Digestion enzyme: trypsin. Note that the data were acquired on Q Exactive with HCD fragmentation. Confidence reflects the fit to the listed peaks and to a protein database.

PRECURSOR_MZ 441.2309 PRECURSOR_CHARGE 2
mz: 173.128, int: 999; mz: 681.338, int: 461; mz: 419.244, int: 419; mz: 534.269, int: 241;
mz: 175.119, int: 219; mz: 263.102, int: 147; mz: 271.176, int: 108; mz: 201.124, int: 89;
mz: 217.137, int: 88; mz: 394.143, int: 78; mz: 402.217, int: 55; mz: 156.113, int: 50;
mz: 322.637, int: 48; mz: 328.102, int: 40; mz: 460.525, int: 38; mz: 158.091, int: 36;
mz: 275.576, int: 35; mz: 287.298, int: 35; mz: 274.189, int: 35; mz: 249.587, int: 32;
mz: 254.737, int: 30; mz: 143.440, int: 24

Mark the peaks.
y1 (175.119), y3 (419.244), y4 (534.269), y5 (681.338), b2 (201.124), y1-NH3 (158.091), y2-NH3 (271.176), y3-NH3 (402.217), a2 (173.128), int. FD (263.102), int. FDM (394.143)

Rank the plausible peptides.
SLFDMIR 99%